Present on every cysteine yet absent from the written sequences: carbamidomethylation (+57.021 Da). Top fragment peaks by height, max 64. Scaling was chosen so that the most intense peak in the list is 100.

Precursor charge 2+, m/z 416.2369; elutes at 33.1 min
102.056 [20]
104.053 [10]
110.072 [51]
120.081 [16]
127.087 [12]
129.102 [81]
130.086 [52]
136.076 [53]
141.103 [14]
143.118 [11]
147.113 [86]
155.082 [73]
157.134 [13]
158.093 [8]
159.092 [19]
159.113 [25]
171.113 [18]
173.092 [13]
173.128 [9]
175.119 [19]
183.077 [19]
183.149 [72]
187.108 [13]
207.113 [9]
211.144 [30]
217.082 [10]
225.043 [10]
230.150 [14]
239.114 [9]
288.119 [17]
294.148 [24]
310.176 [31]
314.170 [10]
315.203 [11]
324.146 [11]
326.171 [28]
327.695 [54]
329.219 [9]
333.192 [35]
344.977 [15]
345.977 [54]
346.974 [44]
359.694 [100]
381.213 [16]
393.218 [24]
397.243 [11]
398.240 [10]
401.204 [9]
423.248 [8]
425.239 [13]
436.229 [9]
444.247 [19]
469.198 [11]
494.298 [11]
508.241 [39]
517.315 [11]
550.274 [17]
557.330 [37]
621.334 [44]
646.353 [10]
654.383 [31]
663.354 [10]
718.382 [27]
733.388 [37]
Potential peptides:
- LPLDVM[Oxidation]K (confident, 99%)
Mods: oxidation on M6 | Theoretical neutral mass: 830.4572 Da | Mass error: +2.5 ppm | Matched intensity: 48% | Backbone bonds with an ion: 6 of 6 | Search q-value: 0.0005 | Precursor neutral mass: 830.459 Da
Fragment matches: 359.694 y6++; 147.113 y1; 129.102 y1-H2O; 183.149 a2; 327.695 y6-CH4SO++; 130.086 y1-NH3; 621.334 y5; 508.241 y4; 557.330 y5-CH4SO; 654.383 y6-CH4SO; 211.144 b2; 326.171 internal-PLD; 718.382 y6; 294.148 y2; 393.218 y3; 444.247 y4-CH4SO; 230.150 y2-CH4SO; 425.239 internal-PLDV; 104.053 imm(M); 329.219 y3-CH4SO

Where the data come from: The sample was obtained from Chlamydomonas reinhardtii. Recorded for this sample: strain: 21gr (CC-1690, mt+); genotype: wild type; material: cilia. Protease: trypsin. Which instrument and fragmentation? Q Exactive HF and HCD.